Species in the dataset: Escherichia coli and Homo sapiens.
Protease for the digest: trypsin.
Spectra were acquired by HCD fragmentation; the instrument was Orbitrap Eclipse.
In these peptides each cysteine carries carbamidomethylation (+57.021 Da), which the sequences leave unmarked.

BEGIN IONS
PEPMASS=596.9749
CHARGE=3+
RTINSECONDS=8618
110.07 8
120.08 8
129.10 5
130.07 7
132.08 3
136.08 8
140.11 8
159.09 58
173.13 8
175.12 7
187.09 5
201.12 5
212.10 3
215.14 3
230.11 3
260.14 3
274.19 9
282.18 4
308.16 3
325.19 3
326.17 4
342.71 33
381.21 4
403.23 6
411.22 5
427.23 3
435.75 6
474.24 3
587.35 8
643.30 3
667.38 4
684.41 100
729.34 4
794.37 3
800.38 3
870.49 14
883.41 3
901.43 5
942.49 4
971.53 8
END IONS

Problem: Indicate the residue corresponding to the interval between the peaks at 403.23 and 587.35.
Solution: The two peaks differ by 184.12; this matches lysine (K) with propionylation, residue mass 184.12.

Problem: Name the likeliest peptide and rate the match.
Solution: QTLMWSATWPK[Propionyl]EVR
Match confidence: 90%

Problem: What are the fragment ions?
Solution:
- 159.09: imm. W
- 175.12: y1
- 212.10: b2-H2O
- 215.14: internal TL
- 230.11: b2
- 274.19: y2
- 282.18: internal PK[Propionyl]
- 325.19: b3-H2O
- 326.17: b3-NH3
- 342.71: y5^2+
- 403.23: y3
- 411.22: internal PK[Propionyl]E
- 427.23: y6-NH3^2+
- 435.75: y6^2+
- 474.24: b4
- 587.35: y4
- 643.30: b5-NH3
- 667.38: y5-NH3
- 684.41: y5
- 729.34: b6-H2O
- 800.38: b7-H2O
- 870.49: y6
- 901.43: b8-H2O
- 971.53: y7

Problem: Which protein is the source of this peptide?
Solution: Probable ATP-dependent RNA helicase DDX5 (DDX5, P17844, Homo sapiens), residues 274 to 287; number of other genes with the same peptide: 1.

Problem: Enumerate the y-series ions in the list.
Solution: y1, y2, y3, y4, y5, y6 and y7.

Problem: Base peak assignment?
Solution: The peak at m/z 684.41 is y5: the last 5 residues (PKEVR), charge 1+.